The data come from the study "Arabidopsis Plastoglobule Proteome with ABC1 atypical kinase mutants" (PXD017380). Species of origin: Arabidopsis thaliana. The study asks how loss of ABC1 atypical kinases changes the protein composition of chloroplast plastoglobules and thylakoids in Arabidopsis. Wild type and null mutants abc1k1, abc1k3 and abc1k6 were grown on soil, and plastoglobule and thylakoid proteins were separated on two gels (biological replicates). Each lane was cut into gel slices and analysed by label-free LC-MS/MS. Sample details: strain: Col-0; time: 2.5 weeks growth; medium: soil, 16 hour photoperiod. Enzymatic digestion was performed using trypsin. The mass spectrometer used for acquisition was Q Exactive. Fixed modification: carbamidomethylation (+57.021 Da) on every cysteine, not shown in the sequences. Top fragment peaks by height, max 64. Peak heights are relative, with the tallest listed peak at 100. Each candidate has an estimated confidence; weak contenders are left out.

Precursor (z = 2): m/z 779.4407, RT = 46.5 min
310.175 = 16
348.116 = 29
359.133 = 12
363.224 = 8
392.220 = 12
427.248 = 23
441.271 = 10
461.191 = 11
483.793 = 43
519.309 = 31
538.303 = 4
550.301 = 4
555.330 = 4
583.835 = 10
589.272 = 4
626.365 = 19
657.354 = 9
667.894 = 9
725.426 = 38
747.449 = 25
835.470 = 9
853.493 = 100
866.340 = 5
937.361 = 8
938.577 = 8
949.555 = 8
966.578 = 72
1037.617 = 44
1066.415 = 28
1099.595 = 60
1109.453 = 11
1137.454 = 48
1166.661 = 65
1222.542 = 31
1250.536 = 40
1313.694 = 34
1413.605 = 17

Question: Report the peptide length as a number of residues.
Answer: 15 amino acid residues.

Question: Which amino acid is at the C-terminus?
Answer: L/I, leucine or isoleucine.

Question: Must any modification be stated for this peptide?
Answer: Yes. What should be reported: oxidation on M13.

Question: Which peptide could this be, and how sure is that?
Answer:
- KGAALNAVQIAEM(ox)LL [very strong]

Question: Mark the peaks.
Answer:
363.22: b8++
392.22: y3+
427.25: b9++
483.79: b10++
519.31: b11++
538.30: b6-NH3+
555.33: b6+
583.84: b12++
626.37: b7+
657.35: b13++
725.43: b8+
835.47: b9-H2O+
853.49: b9+
938.58: a10+
949.56: b10-NH3+
966.58: b10+
1037.62: b11+
1099.60: y10-H2O+
1166.66: b12+
1313.69: b13+

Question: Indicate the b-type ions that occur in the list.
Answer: b6, b7, b8, b9, b10, b11, b12 and b13.

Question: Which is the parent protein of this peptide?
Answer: aspartate-semialdehyde dehydrogenase (Q9LQU9), residues 716 to 730 (not unique: other genes encoding it, 3).

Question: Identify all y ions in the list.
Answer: y3.

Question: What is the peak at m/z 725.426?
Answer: You are looking at b8+ at m/z 725.426, which corresponds to the first 8 residues (KGAALNAV), charge 1+.